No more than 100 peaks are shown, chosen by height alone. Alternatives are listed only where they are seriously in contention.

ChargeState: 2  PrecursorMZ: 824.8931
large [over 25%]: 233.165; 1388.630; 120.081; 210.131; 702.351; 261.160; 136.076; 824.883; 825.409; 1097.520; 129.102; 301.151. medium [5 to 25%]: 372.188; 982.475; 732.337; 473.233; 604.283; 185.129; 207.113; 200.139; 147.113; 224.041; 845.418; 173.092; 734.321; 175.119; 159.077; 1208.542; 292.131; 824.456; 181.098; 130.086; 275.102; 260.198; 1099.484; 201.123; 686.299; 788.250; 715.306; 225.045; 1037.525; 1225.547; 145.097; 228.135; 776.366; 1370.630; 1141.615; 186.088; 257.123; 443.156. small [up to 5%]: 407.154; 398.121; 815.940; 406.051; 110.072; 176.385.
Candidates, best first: {"FIYQDHIQMTAN[Ammonia-loss]GK": "75%"}
Precursor neutral mass: 1647.772 Da
Labelled peaks:
233.17 a(2)
1388.63 y(12)
120.08 imm. F
261.16 b(2)
136.08 imm. Y
1097.52 y(10)
129.10 y(1)-H2O
301.15 y(3)
372.19 y(4)
982.48 y(9)
732.34 y(7)
473.23 y(5)
604.28 y(6)
147.11 y(1)
845.42 y(8)
173.09 int(TA)
1208.54 y(11)-NH3
292.13 int(YQ)
130.09 y(1)-NH3
686.30 y(12)-NH3 2+
715.31 y(7)-NH3
145.10 int(TA-CO)
1370.63 y(12)-H2O
407.15 int(YQD)
110.07 imm. H

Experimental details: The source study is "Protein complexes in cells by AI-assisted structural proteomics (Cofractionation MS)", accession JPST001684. The sample was prepared from Bacillus subtilis subsp. subtilis str. 168. Recorded for this sample: strain: 168. Protease: trypsin. Spectrometer: Q Exactive.